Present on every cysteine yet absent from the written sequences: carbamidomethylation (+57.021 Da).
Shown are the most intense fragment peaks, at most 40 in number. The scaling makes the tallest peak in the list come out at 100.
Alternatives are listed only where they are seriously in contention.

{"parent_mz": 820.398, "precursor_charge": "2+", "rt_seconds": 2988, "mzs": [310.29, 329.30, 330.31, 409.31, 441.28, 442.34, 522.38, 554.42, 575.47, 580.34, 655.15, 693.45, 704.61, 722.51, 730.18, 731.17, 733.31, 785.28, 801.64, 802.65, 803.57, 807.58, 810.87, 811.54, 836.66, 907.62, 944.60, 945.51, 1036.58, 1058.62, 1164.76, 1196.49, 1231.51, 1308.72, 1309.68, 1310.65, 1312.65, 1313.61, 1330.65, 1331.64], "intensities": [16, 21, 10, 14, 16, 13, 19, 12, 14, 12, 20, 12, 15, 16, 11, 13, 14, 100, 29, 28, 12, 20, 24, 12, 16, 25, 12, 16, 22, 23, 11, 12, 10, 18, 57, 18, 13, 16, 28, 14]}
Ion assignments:
m/z 310.29: y2
m/z 409.31: y3
m/z 522.38: y4
m/z 722.51: y6
m/z 733.31: b7
m/z 785.28: y14^2+
m/z 811.54: precursor-H2O^2+
m/z 836.66: y7
m/z 907.62: y8
m/z 1036.58: y9
m/z 1164.76: y10
m/z 1231.51: b12
m/z 1312.65: b13-H2O
m/z 1313.61: b13-NH3
m/z 1330.65: b13
m/z 1331.64: b13 isotope
Call: ASDSDQEANSLLVYK, probability 0.90
Modifications: none; Calculated monoisotopic mass: 1638.7737 Da; Backbone bonds with an ion: 9 of 14; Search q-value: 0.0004; From protein: Protocadherin Fat 2 (Fat2, Q5F226); Position in protein: 1789-1803; Organism: Mus musculus; Measured neutral mass: 1638.781 Da; Residues whose order the peaks leave open: S2-D5, S10-L11, Y14-K15

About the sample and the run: organism=Mus musculus. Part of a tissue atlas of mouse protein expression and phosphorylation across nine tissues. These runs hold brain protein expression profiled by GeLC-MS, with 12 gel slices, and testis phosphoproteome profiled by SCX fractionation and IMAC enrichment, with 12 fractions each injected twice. The sample: run type: fraction series; material: brain; extract: whole proteome, in-gel tryptic digest; fraction: 1. Peptides were generated by digestion with trypsin. Spectra were recorded on LTQ Orbitrap using CID fragmentation. Fragment masses are of low resolution, good to about 0.5 m/z.